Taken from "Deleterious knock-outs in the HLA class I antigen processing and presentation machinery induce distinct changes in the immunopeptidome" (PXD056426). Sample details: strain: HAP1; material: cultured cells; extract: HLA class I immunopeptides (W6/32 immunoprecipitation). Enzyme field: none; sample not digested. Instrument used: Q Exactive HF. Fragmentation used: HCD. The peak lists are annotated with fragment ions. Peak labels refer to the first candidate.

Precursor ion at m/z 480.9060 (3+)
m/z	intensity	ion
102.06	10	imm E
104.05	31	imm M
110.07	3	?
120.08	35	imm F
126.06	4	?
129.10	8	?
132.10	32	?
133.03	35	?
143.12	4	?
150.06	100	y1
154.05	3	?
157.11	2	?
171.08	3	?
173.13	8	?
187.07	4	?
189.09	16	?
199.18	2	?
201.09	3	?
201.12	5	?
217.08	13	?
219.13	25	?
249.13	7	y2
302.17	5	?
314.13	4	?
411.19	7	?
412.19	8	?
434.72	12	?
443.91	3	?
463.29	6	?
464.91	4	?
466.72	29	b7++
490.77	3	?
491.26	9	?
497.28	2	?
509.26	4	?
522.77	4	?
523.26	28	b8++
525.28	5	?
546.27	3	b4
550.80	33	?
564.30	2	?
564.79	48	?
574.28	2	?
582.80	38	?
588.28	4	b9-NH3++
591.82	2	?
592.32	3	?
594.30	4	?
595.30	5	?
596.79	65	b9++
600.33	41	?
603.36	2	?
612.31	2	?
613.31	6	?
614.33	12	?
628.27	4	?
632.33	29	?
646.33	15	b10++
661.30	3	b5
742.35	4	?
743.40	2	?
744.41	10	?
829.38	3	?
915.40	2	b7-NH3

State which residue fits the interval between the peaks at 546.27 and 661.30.
The peaks are 115.03 apart, matching aspartate (D) with residue mass 115.03.

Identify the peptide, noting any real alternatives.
{"RM[Oxidation]LEDRDLFVM": "confident, 99%"}

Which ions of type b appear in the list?
b4, b5, b7, b8, b9 and b10.

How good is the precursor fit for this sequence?
The m/z calculates to 480.9040, so the error is +4.2 ppm.

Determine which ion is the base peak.
m/z 150.06 is y1: the last residue (M), charge 1+.

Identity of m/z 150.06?
The annotation at m/z 150.06 is y1, which stands for the last residue (M), charge 1+.